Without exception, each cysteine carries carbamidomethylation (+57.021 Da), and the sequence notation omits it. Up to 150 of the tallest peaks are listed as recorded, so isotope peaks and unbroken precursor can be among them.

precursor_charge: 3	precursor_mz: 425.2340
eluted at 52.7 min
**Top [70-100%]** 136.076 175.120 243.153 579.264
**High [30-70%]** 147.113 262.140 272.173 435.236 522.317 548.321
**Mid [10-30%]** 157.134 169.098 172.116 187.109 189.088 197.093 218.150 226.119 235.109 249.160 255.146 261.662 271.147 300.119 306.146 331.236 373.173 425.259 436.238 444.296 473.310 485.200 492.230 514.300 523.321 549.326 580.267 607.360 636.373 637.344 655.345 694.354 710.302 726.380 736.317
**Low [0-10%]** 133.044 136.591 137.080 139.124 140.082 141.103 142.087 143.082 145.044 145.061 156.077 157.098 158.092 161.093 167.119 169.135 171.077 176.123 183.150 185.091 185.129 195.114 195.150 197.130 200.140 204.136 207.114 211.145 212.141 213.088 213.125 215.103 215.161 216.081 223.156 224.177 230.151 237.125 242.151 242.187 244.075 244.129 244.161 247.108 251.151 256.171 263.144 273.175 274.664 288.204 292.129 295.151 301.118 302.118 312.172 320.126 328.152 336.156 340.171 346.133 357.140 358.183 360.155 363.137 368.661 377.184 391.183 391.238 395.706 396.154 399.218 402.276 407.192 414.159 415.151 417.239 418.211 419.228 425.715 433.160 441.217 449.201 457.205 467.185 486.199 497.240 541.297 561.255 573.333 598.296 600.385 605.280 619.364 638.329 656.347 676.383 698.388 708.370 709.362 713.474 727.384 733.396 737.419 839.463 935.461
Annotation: y1 +R 175.12, y2 +P 272.17, y2++ 136.59, y3 +Y 435.24, y4 +L 548.32, y4++ 274.66, y5 +A 619.36, y6 +G 676.38, y7 +G 733.40, y9 +SN(+0.98) 935.46, b2 +KL 242.19, b5 +PSN(+0.98) 541.30, b7 +GG 655.35, b8 +A 726.38, b9 +L 839.46, y1-NH3 158.09, y2-NH3 255.15, y3-NH3 418.21, b2-H2O 224.18, b8-H2O 708.37, a8 698.39, precursor-H2O+++ 419.23, internal GAL 242.15, internal PSN(+0.98) 300.12, internal N(+0.98)GGA 301.12, internal PSN(+0.98)G 357.14, internal PSN(+0.98)GGA 485.20, Y immonium 136.08, Y immonium iso1 137.08, y1 iso1 176.12, y2 iso1 273.18, y3 iso1 436.24, internal PSN(+0.98)GGA iso1 486.20, y4 iso1 549.33, b7 iso1 656.35, b8 iso1 727.38
Rank 1: KLPSN(+0.98)GGALYPR - 95%
PTMs: deamidation on N5
Molecular formula: C57H92N16O17
Monoisotopic mass: 1272.6826 Da
Precursor mass error: -1.9 ppm
Share of listed intensity explained: 33%
Bond coverage: 9 of 11
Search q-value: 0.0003
Precursor neutral mass: 1272.680 Da
Order taken from the database: K1-L2, S4-N5

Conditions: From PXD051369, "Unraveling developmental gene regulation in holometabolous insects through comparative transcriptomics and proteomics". Species sampled: Bombyx mori. Sample details: material: whole animal; time: pupa, day 3 post-pupation; stage: pupa. The digesting enzyme was trypsin. Fragment spectra were generated by HCD and measured on Orbitrap Exploris 480.